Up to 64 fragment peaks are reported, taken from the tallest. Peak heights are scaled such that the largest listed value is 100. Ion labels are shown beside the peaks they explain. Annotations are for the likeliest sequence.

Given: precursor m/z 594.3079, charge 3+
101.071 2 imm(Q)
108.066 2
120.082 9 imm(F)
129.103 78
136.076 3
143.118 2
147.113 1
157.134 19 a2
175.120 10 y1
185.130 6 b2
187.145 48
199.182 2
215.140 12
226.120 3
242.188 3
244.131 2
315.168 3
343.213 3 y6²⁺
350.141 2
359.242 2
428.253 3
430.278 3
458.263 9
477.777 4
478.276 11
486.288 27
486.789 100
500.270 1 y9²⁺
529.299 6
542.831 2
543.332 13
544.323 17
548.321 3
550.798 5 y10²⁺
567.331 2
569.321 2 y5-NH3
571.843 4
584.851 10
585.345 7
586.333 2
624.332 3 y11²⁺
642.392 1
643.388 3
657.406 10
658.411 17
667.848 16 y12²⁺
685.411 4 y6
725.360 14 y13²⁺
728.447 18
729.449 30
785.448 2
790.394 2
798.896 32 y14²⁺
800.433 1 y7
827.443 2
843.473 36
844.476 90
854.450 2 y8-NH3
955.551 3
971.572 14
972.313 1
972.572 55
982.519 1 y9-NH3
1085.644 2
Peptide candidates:
* AIFDSFTQADVSPARR	firm
Theoretical neutral mass: 1779.8904 Da
Precursor mass error: +6.4 ppm
Share of listed intensity explained: 16%
Bond coverage: 9 of 15
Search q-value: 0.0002
Neutral mass: 1779.902 Da
Order taken from the database: A1-I2, Q8-A9, V11-R15
Another precursor seems to contribute: TLKDAINAALR, charge 2, m/z 593.36; its peaks: b2 215.140, y3 359.242, y4 430.278, b4 458.263, b5 529.299, y5 544.323, y6 657.406, y7 728.447, y8 843.473, y9 971.572

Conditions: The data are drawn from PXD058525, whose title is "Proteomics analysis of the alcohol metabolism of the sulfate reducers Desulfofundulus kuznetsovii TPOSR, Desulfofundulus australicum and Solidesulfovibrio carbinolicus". Sample conditions: material: cells; genotype: wild type; treatment: electron donor: ethanol; dose: 20 mM; medium: sulfate basal medium with cobalt and vitamin B12; time: mid-exponential phase. Enzyme: trypsin. Spectra were acquired by HCD fragmentation; the instrument was Orbitrap Exploris 480.